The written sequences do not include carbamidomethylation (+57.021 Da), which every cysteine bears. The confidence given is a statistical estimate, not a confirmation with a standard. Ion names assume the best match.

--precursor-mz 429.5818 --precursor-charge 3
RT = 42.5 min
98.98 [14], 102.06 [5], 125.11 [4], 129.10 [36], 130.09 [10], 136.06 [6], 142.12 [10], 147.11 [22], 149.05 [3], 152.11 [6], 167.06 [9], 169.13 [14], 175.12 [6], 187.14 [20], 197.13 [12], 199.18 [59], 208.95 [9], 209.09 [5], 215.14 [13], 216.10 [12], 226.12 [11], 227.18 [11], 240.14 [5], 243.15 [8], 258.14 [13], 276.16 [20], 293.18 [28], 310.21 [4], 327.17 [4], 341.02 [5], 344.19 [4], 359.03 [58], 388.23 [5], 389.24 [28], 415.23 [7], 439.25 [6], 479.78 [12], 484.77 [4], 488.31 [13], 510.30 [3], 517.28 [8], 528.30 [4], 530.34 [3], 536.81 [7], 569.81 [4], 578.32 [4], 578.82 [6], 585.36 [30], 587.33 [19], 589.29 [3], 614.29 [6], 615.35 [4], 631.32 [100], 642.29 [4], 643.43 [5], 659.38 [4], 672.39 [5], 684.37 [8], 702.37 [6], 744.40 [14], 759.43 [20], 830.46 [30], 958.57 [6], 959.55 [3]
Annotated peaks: [(147.11, "y1"), (276.16, "y2"), (389.24, "y3"), (488.31, "y4"), (585.36, "y5"), (293.18, "y5^2+"), (672.39, "y6"), (759.43, "y7"), (830.46, "y8"), (479.78, "y9^2+"), (536.81, "y10^2+"), (587.33, "y11^2+"), (215.14, "b2"), (615.35, "b6"), (702.37, "b7"), (129.10, "y1-H2O"), (130.09, "y1-NH3"), (258.14, "y2-H2O"), (578.32, "y11-H2O^2+"), (578.82, "y11-NH3^2+"), (197.13, "b2-H2O"), (510.30, "b5-H2O"), (684.37, "b7-H2O"), (187.14, "a2"), (216.10, "internal TN"), (243.15, "internal NK"), (310.21, "internal PVI"), (344.19, "internal TNK"), (415.23, "internal TNKA"), (439.25, "internal PVIE"), (102.06, "imm(E)")]
Matches:
#1 LTNKASSPVIEK (prob. 0.99)
Mods: none
Chemical formula: C56H99N15O19
Calculated monoisotopic mass: 1285.7242 Da
Mass error: -0.5 ppm
Explained intensity: 50%
Backbone bonds with an ion: 11 of 11
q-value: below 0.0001
Protein: Large ribosomal subunit protein uL22 (rplV, Q99S26)
Residues: 38-49
Species: Staphylococcus aureus
Neutral mass: 1285.724 Da
Order not shown by the fragments: none

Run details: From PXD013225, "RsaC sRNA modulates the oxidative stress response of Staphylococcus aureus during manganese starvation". Sample source (organism): Staphylococcus aureus. Conditions of this sample: material: cytoplasmic proteins; method: label-free nanoLC-MS/MS. Digested with trypsin.